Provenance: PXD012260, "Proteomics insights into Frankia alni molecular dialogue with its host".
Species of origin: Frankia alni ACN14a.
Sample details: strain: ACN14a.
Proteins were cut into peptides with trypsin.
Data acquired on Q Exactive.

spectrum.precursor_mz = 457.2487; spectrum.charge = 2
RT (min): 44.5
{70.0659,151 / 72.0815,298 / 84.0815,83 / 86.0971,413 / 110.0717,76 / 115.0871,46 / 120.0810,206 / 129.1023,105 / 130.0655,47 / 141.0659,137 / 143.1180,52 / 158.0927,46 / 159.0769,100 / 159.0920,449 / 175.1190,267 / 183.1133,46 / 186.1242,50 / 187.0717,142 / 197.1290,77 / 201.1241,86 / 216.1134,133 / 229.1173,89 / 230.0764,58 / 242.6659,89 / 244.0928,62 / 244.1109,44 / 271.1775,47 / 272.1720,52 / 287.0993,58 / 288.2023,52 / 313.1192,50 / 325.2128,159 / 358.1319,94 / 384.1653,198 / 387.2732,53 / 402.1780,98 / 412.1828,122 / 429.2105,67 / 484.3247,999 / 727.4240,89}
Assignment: ADGWPVLR, firm
Theoretical neutral mass: 912.4818 Da
Error: +1.2 ppm
Bonds covered: 6 of 7
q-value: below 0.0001
Taxon: Frankia alni
Stretches of unproven order: A1-D2
Fragment annotation: immonium P at 70.0659 | immonium V at 72.0815 | immonium L/I at 86.0971 | y1-NH3+ at 158.0927 | a2+ at 159.0769 | immonium W at 159.0920 | y1+ at 175.1190 | b2+ at 187.0717 | internal PV at 197.1290 | y4++ at 242.6659 | b3+ at 244.0928 | y2-NH3+ at 271.1775 | y2+ at 288.2023 | y3+ at 387.2732 | y4+ at 484.3247 | y6+ at 727.4240